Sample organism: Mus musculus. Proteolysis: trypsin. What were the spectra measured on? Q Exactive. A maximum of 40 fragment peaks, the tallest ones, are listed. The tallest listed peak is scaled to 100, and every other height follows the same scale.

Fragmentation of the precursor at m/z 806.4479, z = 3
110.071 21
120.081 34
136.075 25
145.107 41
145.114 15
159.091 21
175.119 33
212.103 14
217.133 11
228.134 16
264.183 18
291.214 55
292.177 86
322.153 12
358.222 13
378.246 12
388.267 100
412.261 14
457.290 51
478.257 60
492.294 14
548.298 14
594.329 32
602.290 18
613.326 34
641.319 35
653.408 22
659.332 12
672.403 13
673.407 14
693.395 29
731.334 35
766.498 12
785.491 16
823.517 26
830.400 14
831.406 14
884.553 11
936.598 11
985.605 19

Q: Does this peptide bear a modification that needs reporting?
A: Yes. On the peptide: an iTRAQ 4-plex tag on the N-terminus, carbamidomethylation on C17 and an iTRAQ 4-plex tag on K19.

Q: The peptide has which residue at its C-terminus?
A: Lysine, K.

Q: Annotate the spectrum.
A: 291.214 [y1+] | 388.267 [y2+] | 548.298 [y3+] | 358.222 [b2+] | 457.290 [b3+] | 653.408 [b5+] | 766.498 [b6+] | 823.517 [b7+] | 936.598 [b8+] | 659.332 [y4-NH3+] | 120.081 [F immonium]

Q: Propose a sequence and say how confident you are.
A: (+144.10)-VNVPVLGLVQNMSVFQC(+57.02)PK(+144.10), 99%

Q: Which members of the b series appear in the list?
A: b2, b3, b5, b6, b7 and b8.

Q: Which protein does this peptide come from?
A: Iron-sulfur cluster transfer protein NUBPL (Nubpl, Q9CWD8), residues 228 to 246.

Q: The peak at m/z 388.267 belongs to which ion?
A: The peak at m/z 388.267 is assigned to y2+, which represents the last 2 residues (PK), charge 1+.

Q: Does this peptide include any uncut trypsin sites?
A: Missed sites: 0.